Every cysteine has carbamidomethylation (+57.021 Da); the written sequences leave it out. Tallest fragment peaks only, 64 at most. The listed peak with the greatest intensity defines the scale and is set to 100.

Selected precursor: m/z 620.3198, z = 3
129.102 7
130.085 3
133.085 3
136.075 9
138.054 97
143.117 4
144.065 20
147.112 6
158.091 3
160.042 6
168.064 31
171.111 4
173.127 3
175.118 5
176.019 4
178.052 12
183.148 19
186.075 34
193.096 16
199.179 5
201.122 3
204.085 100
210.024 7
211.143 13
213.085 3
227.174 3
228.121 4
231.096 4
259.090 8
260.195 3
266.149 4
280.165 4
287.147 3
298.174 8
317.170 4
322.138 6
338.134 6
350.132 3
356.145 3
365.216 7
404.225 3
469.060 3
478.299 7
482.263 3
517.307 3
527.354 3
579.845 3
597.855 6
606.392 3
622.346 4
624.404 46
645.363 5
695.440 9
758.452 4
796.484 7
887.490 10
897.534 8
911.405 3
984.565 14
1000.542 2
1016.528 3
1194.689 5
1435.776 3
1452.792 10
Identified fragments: 147.11 y(1), 260.20 y(2), 527.35 y(5), 624.40 y(6), 695.44 y(7), 796.48 y(8), 897.53 y(9), 984.57 y(10), 597.86 y(12)^2+, 259.09 b(2), 356.15 b(3), 129.10 y(1)-H2O, 130.09 y(1)-NH3, 338.13 b(3)-H2O, 231.10 a(2), 138.05 ox HexNAc fragment, 144.07 ox HexNAc fragment, 168.06 ox HexNAc-2H2O, 186.08 ox HexNAc-H2O, 204.09 ox HexNAc, 1452.79 Y0, 143.12 int(AV-CO), 171.11 int(AV), 173.13 int(LS-CO), 183.15 int(PL-CO), 201.12 int(LS), 211.14 int(PL), 266.15 int(APP), 280.17 int(PLS-H2O), 298.17 int(PLS), 365.22 int(PPAV), 478.30 int(PPAVI)
Possible identities:
#1 EEPLSTTAPPAVIK with O-linked sugar of composition HexNAc2 (+406.159 Da); the site is not settled (fairly high)

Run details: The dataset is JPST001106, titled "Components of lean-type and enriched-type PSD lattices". Sample conditions: organism: Rattus norvegicus. Proteins were subjected to digestion with trypsin. The measurements used Q Exactive as the mass spectrometer and HCD for fragmentation.